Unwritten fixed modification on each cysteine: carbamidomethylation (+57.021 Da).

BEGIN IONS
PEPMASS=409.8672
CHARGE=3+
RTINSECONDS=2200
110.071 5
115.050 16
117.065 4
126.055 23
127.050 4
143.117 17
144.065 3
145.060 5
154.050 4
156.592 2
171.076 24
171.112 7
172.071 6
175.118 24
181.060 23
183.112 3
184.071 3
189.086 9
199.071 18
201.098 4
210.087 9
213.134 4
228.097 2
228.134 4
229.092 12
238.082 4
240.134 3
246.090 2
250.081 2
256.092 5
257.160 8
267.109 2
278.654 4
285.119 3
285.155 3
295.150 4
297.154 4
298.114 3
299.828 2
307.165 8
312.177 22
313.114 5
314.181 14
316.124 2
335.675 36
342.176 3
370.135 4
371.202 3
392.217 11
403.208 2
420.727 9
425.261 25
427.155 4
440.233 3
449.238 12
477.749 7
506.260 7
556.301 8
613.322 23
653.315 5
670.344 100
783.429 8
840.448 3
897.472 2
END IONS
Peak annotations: y6 = 670.344, y6²⁺ = 335.675, y3 = 425.261, y1 = 175.118, y5 = 613.322, y2 = 312.177, b2-H2O = 199.071, internal GL-CO = 143.117, internal GG = 115.050, y9²⁺ = 449.238, internal GGGG = 229.092, y7²⁺ = 392.217, a2 = 189.086, y8²⁺ = 420.727, y5²⁺ = 307.165, y4 = 556.301, y7 = 783.429, y11²⁺ = 506.260, y10²⁺ = 477.749, internal GL = 171.112, internal GGG = 172.071, internal SG = 145.060, y6-NH3 = 653.315, b3-H2O = 256.092, imm. H = 110.071, b4-H2O = 313.114, internal SG-H2O = 127.050, b5-H2O = 370.135, internal GGL = 228.134, b6-H2O = 427.155, y4²⁺ = 278.654, internal SG-CO = 117.065, y3²⁺ = 213.134, y2-NH3 = 295.150, y8 = 840.448, internal GGGL = 285.155, internal GGM = 246.090, y9 = 897.472, y2²⁺ = 156.592
Top candidate: ESGGGGLGGMLHR [firm]
Modified residues: none; Precursor error: -2.3 ppm; Bonds covered: 11 of 12

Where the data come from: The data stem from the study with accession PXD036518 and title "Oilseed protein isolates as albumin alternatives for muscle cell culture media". The protease used was trypsin. Measured on Orbitrap Exploris 480 (HCD).